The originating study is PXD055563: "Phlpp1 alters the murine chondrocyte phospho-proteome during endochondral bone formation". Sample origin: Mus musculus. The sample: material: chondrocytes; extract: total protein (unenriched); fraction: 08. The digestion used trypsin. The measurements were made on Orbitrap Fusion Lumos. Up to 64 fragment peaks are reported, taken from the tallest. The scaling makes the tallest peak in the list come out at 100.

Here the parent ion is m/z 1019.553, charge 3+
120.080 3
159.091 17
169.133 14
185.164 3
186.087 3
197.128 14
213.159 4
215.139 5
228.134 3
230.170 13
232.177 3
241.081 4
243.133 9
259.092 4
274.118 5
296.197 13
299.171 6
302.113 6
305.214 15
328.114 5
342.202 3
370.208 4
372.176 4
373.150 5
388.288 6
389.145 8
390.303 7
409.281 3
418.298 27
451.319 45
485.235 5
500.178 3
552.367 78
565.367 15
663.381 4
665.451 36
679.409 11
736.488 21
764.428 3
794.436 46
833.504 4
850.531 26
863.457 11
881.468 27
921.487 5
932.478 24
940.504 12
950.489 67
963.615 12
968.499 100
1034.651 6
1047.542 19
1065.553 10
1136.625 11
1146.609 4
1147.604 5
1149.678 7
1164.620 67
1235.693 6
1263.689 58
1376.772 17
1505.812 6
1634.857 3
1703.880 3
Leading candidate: [TMTpro]-LFNDSSPVVLEESWDALNAITK[TMTpro], probability 99%
PTMs: a TMTpro tag on the N-terminus and a TMTpro tag on K22; Elemental formula: C126[13C]14H220N28[15N]4O43; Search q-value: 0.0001; Protein match: Stalled ribosome sensor GCN1 (Gcn1, E9PVA8); Measured neutral mass: 3055.637 Da; Order not fixed by the main ion series: S13-W14
Ion assignments:
120.080 3 immonium F
159.091 17 immonium W
169.133 14 int. PV-28
185.164 3 int. VL-28
186.087 3 int. NA
197.128 14 int. PV
213.159 4 int. VL
215.139 5 int. IT
228.134 3 int. LN
230.170 13 unassigned
232.177 3 unassigned
241.081 4 int. EE-18
243.133 9 int. LE
259.092 4 int. EE
274.118 5 int. SW
296.197 13 int. PVV
299.171 6 int. ALN
302.113 6 int. WD
305.214 15 cleaved tag
328.114 5 unassigned
342.202 3 int. VLE
370.208 4 int. ALNA
372.176 4 int. LEE
373.150 5 int. WDA
388.288 6 unassigned
389.145 8 int. SWD
390.303 7 a1
409.281 3 int. PVVL
418.298 27 b1
451.319 45 y1
485.235 5 unassigned
500.178 3 unassigned
552.367 78 y2
565.367 15 b2
663.381 4 unassigned
665.451 36 y3
679.409 11 b3
736.488 21 y4
764.428 3 unassigned
794.436 46 b4
833.504 4 y5-17
850.531 26 y5
863.457 11 b5-18
881.468 27 b5
921.487 5 unassigned
932.478 24 unassigned
940.504 12 a6
950.489 67 b6-18
963.615 12 y6
968.499 100 b6
1034.651 6 y7
1047.542 19 b7-18
1065.553 10 b7
1136.625 11 a8
1146.609 4 b8-18
1147.604 5 b8-17
1149.678 7 y8
1164.620 67 b8
1235.693 6 a9
1263.689 58 b9
1376.772 17 b10
1505.812 6 b11
1634.857 3 b12
1703.880 3 b13-18